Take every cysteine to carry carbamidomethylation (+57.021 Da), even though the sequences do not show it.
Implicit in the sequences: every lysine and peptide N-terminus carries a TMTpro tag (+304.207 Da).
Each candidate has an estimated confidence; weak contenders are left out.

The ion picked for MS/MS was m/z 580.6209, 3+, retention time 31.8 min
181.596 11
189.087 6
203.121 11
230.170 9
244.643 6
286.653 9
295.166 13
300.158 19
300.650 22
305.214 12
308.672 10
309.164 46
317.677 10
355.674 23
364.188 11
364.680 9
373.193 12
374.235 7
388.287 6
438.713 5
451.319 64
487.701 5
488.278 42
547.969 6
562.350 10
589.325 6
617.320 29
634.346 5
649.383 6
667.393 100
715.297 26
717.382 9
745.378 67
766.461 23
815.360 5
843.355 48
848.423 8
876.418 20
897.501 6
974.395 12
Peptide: S[Phospho]NEQMVSEK (confident, 99%)
Modifications: phosphorylation on S1; Formula: C57[13C]14H121N14[15N]4O27PS; Error: -2.8 ppm; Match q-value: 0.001; Protein match: Calpastatin (Cast, P51125); Residues: 165-173; Taxon: Mus musculus; Observed mass: 1738.841 Da
Interpreted peaks:
  667.39 y3
  745.38 b4-H3PO4
  451.32 y1
  843.36 b4
  488.28 b2-H3PO4
  617.32 b3-H3PO4
  715.30 b3
  766.46 y4
  876.42 b5-H3PO4
  305.21 intact tag
  974.40 b5
  562.35 y2-H2O
  897.50 y5
  649.38 y3-H2O
  815.36 a4

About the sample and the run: In terms of species, the sample is from Mus musculus. Urea lysis, reduction/alkylation, Lys-C/trypsin digestion, TMT16plex (heart, kidney) or TMT11plex (liver) labelling with pooled reference channel, Fe-NTA phosphopeptide enrichment; nanoLC on Orbitrap Eclipse/Lumos, SPS-MS3, FAIMS. Digestion of the proteins employed trypsin. Fragmentation = HCD.